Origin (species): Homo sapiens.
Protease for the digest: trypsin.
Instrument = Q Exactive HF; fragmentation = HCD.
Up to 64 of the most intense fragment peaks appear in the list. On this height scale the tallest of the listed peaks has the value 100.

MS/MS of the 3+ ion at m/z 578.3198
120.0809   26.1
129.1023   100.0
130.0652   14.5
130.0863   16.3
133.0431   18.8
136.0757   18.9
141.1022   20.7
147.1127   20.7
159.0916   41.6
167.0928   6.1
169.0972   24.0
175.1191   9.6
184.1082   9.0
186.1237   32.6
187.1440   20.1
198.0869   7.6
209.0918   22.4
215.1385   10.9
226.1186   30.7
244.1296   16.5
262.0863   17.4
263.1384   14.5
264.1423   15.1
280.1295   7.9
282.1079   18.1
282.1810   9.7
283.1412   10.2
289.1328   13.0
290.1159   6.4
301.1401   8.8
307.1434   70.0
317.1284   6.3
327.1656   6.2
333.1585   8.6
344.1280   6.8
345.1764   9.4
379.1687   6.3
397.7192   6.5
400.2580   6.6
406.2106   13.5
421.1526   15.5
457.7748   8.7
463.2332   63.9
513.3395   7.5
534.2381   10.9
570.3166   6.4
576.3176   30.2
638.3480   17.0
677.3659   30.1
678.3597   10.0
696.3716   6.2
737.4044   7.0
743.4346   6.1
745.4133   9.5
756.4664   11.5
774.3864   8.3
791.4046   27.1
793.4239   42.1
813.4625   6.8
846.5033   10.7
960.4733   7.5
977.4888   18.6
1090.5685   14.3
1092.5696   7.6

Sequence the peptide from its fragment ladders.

The 3+ precursor at m/z 578.3198 corresponds to a neutral mass of 1731.938 Da.

Beginning at water plus a proton (19.018), read the y ions from the C-terminus:
y1 147.1127: +128.0949 = K
y2 307.1434: +160.0307 = C(+57.02)
y3 406.2106: +99.0672 = V
y4 463.2332: +57.0226 = G
y5 576.3176: +113.0844 = L/I
y6 677.3659: +101.0483 = T
y7 791.4046: +114.0387 = N
y8 977.4888: +186.0842 = W
y9 1090.5685: +113.0797 = L/I
Subtracting the last y ion from MH+: 642.38 = an unassigned stretch

Series: b; read from: N-terminus; start: a proton (1.007):
b2 244.1296: +243.1223 = tentatively D + K, or R + S, order unknown
b3 345.1764: +101.0468 = T
b? 756.4664: +411.2900 = an unassigned stretch

From b 345.1764, y 1090.5685 and the neutral mass: 298.21 = an unassigned stretch

Reading, N- to C-terminus: [gap 243.1223]T[gap 298.21]LWNTLGVC[+57.0215]K (unresolved stretches are given as masses). Any L could be I.

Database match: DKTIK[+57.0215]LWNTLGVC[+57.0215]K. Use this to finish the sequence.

243.1223: DK, 243.122 by calculation
298.21: IK[+57.0215], 298.200 by calculation
The peptide's calculated mass is 1731.934 Da.

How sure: 90%
Peak annotations:
147.1127,y1
307.1434,y2
406.2106,y3
463.2332,y4
576.3176,y5
677.3659,y6
791.4046,y7
977.4888,y8
1090.5685,y9
638.3480,y10++
745.4133,y12++
244.1296,b2
345.1764,b3
756.4664,b6
129.1023,y1-H2O
130.0863,y1-NH3
289.1328,y2-H2O
290.1159,y2-NH3
774.3864,y7-NH3
226.1186,b2-H2O
327.1656,b3-H2O
570.3166,b9-H2O++
187.1440,internal TI-CO
215.1385,internal TI
317.1284,internal GVC[+57.0215]
400.2580,internal TIK[+57.0215]
513.3395,internal TIK[+57.0215]L
133.0431,C(cam) immonium
159.0916,W immonium